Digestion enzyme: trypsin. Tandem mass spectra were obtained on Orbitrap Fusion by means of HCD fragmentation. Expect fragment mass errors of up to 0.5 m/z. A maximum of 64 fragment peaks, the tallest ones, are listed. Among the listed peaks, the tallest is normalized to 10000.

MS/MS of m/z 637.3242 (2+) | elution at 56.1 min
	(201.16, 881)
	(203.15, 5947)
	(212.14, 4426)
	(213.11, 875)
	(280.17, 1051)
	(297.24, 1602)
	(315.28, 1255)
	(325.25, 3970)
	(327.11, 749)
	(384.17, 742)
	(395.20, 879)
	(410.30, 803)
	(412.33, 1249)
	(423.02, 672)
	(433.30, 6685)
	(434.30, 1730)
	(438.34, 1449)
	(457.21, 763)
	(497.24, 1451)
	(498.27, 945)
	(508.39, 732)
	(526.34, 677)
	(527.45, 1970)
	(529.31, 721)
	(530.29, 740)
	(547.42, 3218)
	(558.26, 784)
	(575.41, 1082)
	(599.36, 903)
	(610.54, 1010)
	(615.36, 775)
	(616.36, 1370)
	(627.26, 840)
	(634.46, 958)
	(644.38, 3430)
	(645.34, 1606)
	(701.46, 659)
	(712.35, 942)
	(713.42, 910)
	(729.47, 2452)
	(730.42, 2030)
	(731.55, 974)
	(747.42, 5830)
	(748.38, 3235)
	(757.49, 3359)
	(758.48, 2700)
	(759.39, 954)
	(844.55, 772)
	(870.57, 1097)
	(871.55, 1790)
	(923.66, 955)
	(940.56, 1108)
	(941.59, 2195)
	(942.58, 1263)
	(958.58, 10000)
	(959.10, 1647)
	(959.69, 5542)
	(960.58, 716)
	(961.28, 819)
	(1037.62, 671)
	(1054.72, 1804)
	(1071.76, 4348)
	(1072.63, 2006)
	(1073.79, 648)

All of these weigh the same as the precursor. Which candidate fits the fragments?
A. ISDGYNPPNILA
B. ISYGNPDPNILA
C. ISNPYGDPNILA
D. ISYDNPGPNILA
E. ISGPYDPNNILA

C (ISNPYGDPNILA). Matching b and y ions: 8 for A, 8 for B, 12 for C, 8 for D and 7 for E.

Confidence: confident
Peak assignments: {"b2": 201.16, "y2": 203.15, "b3-18": 297.24, "b3": 315.28, "a4": 384.17, "b4-17": 395.20, "b4": 412.33, "y5": 527.45, "a5": 547.42, "b5-17": 558.26, "b5": 575.41, "b6-17": 615.36, "b7-18": 729.47, "b7": 747.42, "b7+i": 748.38, "b9-18": 940.56, "b9-17 or y9-18": 941.59, "b9": 958.58, "b10-17": 1054.72, "b10": 1071.76, "b10+i": 1072.63}